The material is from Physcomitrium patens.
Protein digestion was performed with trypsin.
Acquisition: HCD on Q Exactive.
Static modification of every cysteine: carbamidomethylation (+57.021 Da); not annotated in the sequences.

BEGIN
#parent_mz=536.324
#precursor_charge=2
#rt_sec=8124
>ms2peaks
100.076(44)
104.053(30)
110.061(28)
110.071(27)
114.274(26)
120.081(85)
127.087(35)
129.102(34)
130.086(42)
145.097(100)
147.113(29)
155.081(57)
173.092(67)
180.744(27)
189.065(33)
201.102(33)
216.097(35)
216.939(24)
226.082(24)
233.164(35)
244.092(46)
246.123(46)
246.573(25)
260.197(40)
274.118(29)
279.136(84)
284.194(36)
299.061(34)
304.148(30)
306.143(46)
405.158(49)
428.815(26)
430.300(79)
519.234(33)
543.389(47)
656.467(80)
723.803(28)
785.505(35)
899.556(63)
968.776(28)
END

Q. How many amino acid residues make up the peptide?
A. Residues: 10.

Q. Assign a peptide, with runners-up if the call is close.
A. ATNELIGLIK
How sure: 99%

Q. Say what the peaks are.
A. a2 = 145.097 | y6 = 656.467 | y4 = 430.300 | b2 = 173.092 | y8 = 899.556 | b2-18 = 155.081 | y5 = 543.389 | y1-17 = 130.086 | y2 = 260.197 | int(LIG) = 284.194 | y7 = 785.505 | y1-18 = 129.102 | y1 = 147.113

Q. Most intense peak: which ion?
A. Identity of m/z 145.097: a2 - the first 2 residues (AT), charge 1+, minus CO.

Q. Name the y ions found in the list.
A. y1, y2, y4, y5, y6, y7 and y8.

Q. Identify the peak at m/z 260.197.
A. Ion y2 is the peak at m/z 260.197: the last 2 residues (IK), charge 1+.